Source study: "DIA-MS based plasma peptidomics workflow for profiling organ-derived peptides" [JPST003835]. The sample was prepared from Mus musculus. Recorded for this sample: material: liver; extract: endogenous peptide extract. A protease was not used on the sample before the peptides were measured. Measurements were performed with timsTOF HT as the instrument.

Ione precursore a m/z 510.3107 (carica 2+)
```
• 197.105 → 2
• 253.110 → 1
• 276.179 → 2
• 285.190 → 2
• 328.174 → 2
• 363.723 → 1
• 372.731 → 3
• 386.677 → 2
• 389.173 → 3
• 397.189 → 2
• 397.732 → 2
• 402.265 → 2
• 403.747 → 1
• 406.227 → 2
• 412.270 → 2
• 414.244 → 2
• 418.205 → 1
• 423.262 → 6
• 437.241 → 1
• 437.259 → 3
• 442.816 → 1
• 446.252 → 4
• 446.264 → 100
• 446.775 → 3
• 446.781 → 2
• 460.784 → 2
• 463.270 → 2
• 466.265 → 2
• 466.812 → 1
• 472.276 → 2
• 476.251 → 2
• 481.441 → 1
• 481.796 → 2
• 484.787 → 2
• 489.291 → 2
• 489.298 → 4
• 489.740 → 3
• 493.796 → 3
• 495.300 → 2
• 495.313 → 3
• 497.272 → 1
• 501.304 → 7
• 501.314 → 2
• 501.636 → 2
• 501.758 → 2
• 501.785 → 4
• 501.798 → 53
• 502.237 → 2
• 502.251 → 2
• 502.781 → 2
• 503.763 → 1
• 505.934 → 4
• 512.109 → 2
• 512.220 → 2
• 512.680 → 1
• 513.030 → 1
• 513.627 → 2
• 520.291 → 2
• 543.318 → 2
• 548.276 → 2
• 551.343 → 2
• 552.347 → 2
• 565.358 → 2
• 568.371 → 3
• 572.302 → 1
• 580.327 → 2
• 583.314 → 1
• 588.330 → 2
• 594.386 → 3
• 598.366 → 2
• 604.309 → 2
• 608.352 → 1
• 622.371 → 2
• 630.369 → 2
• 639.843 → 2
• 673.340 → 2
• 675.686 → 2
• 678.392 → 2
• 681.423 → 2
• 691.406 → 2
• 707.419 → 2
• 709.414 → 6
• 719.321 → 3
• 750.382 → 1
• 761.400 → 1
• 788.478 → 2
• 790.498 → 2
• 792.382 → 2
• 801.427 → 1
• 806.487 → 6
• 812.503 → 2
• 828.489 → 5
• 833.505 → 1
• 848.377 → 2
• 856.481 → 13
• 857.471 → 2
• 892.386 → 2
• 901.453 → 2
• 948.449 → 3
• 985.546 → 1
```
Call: GRVVRASFK
Estimated confidence: high, 99%
PTMs: none
Theoretical neutral mass: 1018.6036 Da
Error: +3.2 ppm
Order not shown by the fragments: A6-S7
Peaks accounted for:
ion	m/z
y5	608.352
y6	707.419
y7	806.487
y7++	403.747
y8++	481.796
b4	412.270
b5	568.371
b7++	363.723
b8++	437.259
y7-H2O	788.478
b2-NH3	197.105
b5-NH3	551.343
b5-NH3++	276.179
b6-NH3	622.371
b7-NH3	709.414
b8-NH3	856.481
p-H2O++	501.304
p-NH3++	501.798
int. VRAS	414.244